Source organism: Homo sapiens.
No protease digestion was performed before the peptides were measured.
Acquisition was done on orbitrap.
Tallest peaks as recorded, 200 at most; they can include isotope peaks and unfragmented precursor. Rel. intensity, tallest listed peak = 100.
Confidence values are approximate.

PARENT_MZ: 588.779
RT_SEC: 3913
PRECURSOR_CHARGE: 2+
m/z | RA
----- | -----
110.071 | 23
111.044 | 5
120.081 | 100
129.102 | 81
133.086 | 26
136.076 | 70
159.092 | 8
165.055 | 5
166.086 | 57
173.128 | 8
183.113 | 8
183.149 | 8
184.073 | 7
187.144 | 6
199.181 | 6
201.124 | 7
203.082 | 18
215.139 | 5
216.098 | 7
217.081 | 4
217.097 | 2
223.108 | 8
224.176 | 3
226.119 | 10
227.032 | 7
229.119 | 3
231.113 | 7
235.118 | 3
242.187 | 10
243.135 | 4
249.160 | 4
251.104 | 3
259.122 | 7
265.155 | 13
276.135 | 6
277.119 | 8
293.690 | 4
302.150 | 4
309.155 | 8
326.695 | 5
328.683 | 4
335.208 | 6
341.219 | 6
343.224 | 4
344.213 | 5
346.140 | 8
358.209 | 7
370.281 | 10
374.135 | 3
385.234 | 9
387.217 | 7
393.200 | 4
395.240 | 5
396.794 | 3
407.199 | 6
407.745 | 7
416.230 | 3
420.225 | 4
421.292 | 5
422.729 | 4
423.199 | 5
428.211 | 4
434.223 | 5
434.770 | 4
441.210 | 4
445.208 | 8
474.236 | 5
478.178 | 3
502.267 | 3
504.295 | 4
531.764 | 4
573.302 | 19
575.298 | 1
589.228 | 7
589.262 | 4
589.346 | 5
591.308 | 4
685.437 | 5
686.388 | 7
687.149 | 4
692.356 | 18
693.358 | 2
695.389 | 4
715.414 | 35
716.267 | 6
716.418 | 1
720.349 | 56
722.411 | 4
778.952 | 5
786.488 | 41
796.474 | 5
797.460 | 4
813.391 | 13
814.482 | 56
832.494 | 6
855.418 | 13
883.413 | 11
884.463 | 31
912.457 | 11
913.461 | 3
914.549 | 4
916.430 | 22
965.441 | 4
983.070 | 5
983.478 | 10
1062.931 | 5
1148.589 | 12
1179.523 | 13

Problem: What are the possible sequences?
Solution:
1) MVRFGEYQF (0.99)

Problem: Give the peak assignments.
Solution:
* 166.086 = y1
* 231.113 = b2
* 387.217 = b3
* 591.308 = b5
* 720.349 = b6
* 883.413 = b7
* 276.135 = y2-H2O
* 277.119 = y2-NH3
* 573.302 = b5-H2O
* 692.356 = a6
* 855.418 = a7
* 120.081 = imm(F)
* 136.076 = imm(Y)
* 693.358 = a6 iso1

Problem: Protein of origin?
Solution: TRAF-interacting protein with FHA domain-containing protein A (TIFA, Q96CG3), residues 116 to 124.